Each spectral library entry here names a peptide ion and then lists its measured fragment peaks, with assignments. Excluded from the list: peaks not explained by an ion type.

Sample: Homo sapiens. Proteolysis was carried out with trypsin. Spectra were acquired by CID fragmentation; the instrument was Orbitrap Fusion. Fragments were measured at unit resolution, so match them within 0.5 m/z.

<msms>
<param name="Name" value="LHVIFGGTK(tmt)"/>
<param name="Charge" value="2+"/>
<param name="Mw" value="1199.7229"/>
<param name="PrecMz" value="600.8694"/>
<masses>251.09 350.15 376.21 463.23 477.32 534.31 544.38 610.41 667.34 724.36 738.44 825.46 851.54 950.64</masses>
<heights>0.47 0.87 0.20 0.43 0.15 0.30 0.14 0.53 0.23 0.23 1.00 0.26 0.89 0.62</heights>
<annotation>"b2" "b3" "y1" "b4" "y2" "y3" "y8 2+" "b5" "b6" "b7" "y5" "b8" "y6" "y7"</annotation>
</msms>
Confidence in the match: 0.99

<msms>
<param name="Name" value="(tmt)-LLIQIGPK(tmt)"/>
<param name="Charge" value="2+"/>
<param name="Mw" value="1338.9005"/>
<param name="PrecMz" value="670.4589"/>
<masses>343.25 376.25 456.30 473.27 474.32 530.38 531.28 569.44 643.35 697.49 771.49 772.46 810.55 867.68</masses>
<heights>0.50 0.20 0.45 0.68 0.22 1.00 0.47 0.55 0.41 0.48 0.35 0.20 0.43 0.34</heights>
<annotation>"b1" "y1" "b2" "y2" "y2 isotope" "y3" "y3 isotope" "b3" "y4" "b4" "y5" "y5 isotope" "b5" "b6"</annotation>
</msms>
Confidence in the match: 0.99

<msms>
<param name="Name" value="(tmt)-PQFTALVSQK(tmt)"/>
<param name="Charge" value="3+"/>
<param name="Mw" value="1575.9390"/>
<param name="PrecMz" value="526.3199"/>
<masses>296.17 345.74 376.24 377.26 387.86 444.31 493.86 504.33 505.39 520.37 537.44 573.35 591.37 592.40 601.38 690.45 774.50 775.46 887.56 888.57 986.69</masses>
<heights>0.12 0.05 0.42 0.05 0.04 0.24 1.00 0.24 0.04 0.37 0.44 0.04 0.51 0.09 0.10 0.09 0.10 0.04 0.18 0.06 0.09</heights>
<annotation>"y3 2+" "y4 2+" "y1" "y1 isotope" "b5 2+" "b6 2+" "b7 2+" "y2" "y2 isotope" "prec-H2O 3+" "b8 2+" "y3-H2O" "y3" "y3 isotope" "b9 2+" "y4" "b5" "b5 isotope" "b6" "b6 isotope" "b7"</annotation>
</msms>
Confidence in the match: 0.99

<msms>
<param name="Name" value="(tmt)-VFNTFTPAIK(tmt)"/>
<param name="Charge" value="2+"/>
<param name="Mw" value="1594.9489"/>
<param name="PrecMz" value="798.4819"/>
<masses>301.23 329.17 376.29 476.31 590.32 657.42 691.37 789.56 838.45 905.63 939.59 1006.60 1107.48 1120.62 1220.77 1267.84</masses>
<heights>0.15 0.20 0.47 0.14 0.21 1.00 0.28 0.53 0.40 0.37 0.89 0.33 0.23 0.35 0.38 0.68</heights>
<annotation>"a1" "b1" "y1" "b2" "b3" "y4" "b4" "prec-H2O 2+" "b5" "y6" "b6" "y7" "b8" "y8" "b9" "y9"</annotation>
</msms>
Confidence in the match: 0.99